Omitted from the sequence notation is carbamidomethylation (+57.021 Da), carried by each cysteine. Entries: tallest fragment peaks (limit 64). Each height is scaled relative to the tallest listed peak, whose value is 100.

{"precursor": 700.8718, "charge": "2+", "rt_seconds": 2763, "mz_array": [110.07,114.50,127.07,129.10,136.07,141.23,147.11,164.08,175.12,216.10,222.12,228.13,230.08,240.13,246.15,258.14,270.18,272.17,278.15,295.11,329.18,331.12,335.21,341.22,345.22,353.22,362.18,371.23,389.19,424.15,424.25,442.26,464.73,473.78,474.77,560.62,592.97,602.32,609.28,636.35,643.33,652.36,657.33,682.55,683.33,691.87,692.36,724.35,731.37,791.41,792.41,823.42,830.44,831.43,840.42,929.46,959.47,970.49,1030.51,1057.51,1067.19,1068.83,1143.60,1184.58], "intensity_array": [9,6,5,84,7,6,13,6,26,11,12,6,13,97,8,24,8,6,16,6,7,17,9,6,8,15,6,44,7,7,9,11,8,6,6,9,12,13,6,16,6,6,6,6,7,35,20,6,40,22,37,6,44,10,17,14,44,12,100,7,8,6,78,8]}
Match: EKIAEVEQEVAR
Confidence in the match: near certain
Other contenders: n/a
Mods: none | Molecular formula: C59H101N17O22 | Calculated mass: 1399.7307 Da | Matched intensity: 56% | Cleavages seen: 10 of 11 | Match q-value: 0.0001 | Organism: Marchantia polymorpha | Observed mass: 1399.729 Da | Residues whose order the peaks leave open: Q8-E9
Fragment ions:
- 175.12: y1
- 240.13: b2-H2O
- 246.15: y2
- 258.14: b2
- 345.22: y3
- 353.22: b3-H2O
- 371.23: b3
- 424.25: b4-H2O
- 442.26: b4
- 602.32: y5
- 636.35: y11^2
- 652.36: b6-H2O
- 691.87: precursor-H2O^2
- 692.36: precursor-NH3^2
- 731.37: y6
- 830.44: y7
- 959.47: y8
- 1030.51: y9
- 1143.60: y10

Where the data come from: Sampled organism(s): Marchantia polymorpha. Experimental condition: run type: fraction series; material: thallus with rhizoids; pooled conditions: Tak-1, Tak-2, Mpfer-1, Mpmri-1; extract: strong cation exchange fractionation; fraction: SCX fraction 7. Proteins were cut into peptides with trypsin. MS/MS on Q Exactive Plus, fragmentation by HCD.